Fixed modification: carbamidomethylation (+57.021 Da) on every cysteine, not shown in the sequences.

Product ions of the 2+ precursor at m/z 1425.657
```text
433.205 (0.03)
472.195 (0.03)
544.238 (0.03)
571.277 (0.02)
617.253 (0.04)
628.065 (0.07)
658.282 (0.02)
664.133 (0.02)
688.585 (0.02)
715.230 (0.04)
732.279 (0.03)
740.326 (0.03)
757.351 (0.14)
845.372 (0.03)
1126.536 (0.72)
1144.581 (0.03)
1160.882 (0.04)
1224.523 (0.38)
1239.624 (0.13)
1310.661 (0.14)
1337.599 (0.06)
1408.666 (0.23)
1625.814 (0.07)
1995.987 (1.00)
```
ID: WVEENVPSSVTDVALPALLDS[Phospho]DEER
Certainty: 90%
Mods: phosphorylation on S21 | Residues whose order the peaks leave open: W1-E4, P7-A14, P16-D20, S21-D22, E23-R25
Peak identities:
433.205: y3
544.238: b4
617.253: y5-H3PO4
658.282: b5
715.230: y5
732.279: y6-H3PO4
740.326: b6-NH3
757.351: b6
845.372: y7-H3PO4
1126.536: y10-H3PO4
1224.523: y10
1239.624: y11-H3PO4
1310.661: y12-H3PO4
1337.599: y11
1625.814: y15-H3PO4
1995.987: y19-H3PO4

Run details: Origin (species): Homo sapiens. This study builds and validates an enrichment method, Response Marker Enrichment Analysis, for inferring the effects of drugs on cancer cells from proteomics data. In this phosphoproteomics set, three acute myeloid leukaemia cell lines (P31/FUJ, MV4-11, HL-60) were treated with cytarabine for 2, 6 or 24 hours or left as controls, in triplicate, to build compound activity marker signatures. Sample details: strain: P31/FUJ; material: acute myeloid leukaemia cell line cells; health: acute myeloid leukaemia; treatment: cytarabine; dose: 2 µM; time: 6 h; extract: phosphopeptide enrichment (TiO2). The peptides result from digestion with trypsin. The instrument was Q Exactive.